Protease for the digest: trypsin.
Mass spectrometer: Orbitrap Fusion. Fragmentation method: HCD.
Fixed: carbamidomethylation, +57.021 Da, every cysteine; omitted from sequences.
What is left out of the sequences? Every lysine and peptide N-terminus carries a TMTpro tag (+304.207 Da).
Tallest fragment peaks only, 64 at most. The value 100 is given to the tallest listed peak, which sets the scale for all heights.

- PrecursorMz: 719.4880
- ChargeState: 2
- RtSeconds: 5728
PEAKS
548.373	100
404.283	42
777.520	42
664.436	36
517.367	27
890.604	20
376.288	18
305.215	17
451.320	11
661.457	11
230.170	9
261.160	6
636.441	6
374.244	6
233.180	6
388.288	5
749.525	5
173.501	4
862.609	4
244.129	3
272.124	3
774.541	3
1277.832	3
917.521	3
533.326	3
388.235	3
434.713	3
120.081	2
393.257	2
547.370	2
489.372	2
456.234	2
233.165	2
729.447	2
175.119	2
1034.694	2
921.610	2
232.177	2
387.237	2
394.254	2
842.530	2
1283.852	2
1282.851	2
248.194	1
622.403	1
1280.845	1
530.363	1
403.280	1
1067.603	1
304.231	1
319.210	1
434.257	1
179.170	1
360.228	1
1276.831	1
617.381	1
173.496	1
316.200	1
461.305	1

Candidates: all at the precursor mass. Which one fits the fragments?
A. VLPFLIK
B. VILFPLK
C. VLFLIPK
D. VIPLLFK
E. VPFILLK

C = VLFLIPK.

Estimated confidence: high, 99%
Annotated peaks: 120.081 imm(F) | 233.165 int. LF-CO | 261.160 int. LF | 305.215 intact tag | 374.244 int. LFL | 376.288 a1 | 404.283 b1 | 451.320 y1 | 461.305 y5++ | 489.372 a2 | 517.367 b2 | 530.363 y2-H2O | 548.373 y2 | 636.441 a3 | 661.457 y3 | 664.436 b3 | 749.525 a4 | 774.541 y4 | 777.520 b4 | 862.609 a5 | 890.604 b5 | 921.610 y5 | 1034.694 y6